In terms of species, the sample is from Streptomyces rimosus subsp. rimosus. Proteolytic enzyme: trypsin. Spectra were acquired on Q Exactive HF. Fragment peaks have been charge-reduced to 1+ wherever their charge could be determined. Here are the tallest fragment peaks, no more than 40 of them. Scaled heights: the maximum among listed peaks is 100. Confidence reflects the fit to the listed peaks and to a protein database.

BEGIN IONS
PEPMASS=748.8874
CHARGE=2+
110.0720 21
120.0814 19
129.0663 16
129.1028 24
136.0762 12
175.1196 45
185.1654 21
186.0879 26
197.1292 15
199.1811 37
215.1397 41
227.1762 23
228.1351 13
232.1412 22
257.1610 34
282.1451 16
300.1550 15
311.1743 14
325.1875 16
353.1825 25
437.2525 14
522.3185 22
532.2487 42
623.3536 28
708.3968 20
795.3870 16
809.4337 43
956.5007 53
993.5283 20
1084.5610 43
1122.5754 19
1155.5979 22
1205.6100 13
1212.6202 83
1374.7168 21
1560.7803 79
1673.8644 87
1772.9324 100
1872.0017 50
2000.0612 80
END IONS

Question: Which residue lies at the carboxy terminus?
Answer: It is arginine (R).

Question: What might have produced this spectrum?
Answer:
#1 AGGVGAQFWSVYVR | 99%

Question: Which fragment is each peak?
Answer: 175.1196 -> y1, 437.2525 -> y3, 623.3536 -> y5, 809.4337 -> y6, 956.5007 -> y7, 1084.5610 -> y8, 1155.5979 -> y9, 1212.6202 -> y10, 129.0663 -> b2, 186.0879 -> b3, 257.1610 -> y2-NH3, 228.1351 -> internal VGA, 120.0814 -> immonium F, 136.0762 -> immonium Y

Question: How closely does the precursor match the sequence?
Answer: theoretical_mz=748.8859; error=+2.0 ppm.